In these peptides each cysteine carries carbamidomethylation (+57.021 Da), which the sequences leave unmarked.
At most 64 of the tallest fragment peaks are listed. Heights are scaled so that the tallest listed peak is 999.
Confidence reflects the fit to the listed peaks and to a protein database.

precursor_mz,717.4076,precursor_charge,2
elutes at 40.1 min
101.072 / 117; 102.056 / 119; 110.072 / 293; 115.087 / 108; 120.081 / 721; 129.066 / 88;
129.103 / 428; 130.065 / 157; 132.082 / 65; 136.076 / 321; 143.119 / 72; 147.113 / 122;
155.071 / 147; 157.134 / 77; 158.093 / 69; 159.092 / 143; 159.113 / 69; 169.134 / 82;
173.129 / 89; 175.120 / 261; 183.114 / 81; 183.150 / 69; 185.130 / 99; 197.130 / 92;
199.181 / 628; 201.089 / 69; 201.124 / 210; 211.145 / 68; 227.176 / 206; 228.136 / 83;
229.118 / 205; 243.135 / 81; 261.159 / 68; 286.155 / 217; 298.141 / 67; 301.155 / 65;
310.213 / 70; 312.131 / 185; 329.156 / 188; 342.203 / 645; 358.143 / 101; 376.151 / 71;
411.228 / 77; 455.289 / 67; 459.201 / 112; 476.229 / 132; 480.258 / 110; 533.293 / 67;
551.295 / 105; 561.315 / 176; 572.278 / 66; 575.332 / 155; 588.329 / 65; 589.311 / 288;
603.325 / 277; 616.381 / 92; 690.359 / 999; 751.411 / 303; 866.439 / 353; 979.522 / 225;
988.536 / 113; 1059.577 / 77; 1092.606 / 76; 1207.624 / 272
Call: LIDLLDSLAASFR
Reliability: almost certain, 99%
Other possibilities: none
Chemical formula: C65H108N16O20; Mass error: +5.6 ppm; Backbone bonds with an ion: 8 of 12; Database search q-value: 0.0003; Taxon: Nitrospira moscoviensis; Measured neutral mass: 1432.801 Da; Stretches of unproven order: S7-L8, A10-F12
Peaks accounted for:
y1: 175.120
y4: 480.258
y5: 551.295
y7: 751.411
y8: 866.439
y9: 979.522
y10: 1092.606
y11: 1207.624
b2: 227.176
b3: 342.203
b4: 455.289
y1-17: 158.093
a2: 199.181
immonium F: 120.081

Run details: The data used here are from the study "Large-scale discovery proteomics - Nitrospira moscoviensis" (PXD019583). Biological source: Nitrospira moscoviensis. Sample conditions: strain: M-1; genome: NZ_CP011801.1; material: cells; medium: NOB mineral salts medium with nitrite; setting: membrane bioreactor, steady state; extract: membrane protein fraction (DDM solubilised). Enzyme: trypsin. These spectra were measured on Q Exactive.